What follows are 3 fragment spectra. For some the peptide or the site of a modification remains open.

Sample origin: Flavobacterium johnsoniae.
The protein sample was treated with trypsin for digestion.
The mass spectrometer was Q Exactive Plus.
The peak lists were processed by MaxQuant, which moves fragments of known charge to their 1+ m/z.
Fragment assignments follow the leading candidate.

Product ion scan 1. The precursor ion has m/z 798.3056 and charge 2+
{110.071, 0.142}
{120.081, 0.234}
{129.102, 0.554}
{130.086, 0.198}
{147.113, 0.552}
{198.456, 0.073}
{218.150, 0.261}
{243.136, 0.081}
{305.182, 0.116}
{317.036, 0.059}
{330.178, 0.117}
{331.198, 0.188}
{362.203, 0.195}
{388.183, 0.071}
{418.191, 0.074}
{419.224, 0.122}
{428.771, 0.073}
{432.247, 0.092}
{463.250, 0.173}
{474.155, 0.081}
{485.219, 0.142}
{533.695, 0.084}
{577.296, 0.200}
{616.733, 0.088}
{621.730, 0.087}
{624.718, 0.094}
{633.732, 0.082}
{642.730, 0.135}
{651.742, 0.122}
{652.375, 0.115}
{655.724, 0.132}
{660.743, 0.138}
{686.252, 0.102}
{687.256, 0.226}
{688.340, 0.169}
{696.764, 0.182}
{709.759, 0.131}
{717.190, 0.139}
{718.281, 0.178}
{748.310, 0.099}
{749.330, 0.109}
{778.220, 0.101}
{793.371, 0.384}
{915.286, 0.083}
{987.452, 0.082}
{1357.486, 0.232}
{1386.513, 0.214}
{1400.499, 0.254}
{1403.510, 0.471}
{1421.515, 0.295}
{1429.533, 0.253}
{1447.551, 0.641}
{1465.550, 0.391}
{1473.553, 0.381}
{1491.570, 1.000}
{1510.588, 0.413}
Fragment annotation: no ion series assigned
Peptide candidates: no reliable match
Measured neutral mass: 1594.597 Da

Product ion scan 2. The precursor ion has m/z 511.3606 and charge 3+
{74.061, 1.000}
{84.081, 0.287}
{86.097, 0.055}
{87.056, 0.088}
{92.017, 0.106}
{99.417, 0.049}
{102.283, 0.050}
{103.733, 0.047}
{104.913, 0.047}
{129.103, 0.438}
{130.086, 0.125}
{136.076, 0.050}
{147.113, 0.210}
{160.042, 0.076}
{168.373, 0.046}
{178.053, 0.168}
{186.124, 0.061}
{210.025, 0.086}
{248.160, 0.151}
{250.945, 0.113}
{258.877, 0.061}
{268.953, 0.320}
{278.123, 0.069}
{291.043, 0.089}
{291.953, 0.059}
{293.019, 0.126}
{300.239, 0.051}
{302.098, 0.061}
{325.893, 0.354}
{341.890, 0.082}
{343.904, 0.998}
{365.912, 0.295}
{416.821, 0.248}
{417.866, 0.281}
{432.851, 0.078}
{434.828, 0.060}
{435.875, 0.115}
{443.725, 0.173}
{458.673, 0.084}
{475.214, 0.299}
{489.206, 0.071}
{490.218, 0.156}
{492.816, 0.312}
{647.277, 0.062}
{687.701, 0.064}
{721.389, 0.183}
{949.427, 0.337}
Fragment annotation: no ion series assigned
Peptide candidates: no reliable match
Measured neutral mass: 1531.060 Da

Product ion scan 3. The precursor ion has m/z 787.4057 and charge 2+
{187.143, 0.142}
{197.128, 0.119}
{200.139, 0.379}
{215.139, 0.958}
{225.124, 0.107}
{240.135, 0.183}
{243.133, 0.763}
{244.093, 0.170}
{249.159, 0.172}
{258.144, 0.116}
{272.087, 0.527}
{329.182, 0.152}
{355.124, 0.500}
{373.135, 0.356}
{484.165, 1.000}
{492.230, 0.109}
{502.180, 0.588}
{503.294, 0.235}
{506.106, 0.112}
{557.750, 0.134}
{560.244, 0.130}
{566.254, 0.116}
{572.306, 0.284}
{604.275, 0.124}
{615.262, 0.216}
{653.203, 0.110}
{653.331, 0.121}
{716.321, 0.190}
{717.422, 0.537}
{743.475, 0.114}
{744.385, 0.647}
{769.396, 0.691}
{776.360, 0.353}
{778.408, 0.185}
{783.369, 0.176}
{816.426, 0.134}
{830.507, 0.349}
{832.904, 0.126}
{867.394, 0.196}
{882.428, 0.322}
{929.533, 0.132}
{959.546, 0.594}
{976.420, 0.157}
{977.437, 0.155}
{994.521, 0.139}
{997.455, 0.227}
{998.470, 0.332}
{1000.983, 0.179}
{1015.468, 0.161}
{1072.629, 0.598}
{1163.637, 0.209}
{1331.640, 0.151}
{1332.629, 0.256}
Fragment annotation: no ion series assigned
Peptide candidates: unassigned
Measured neutral mass: 1572.797 Da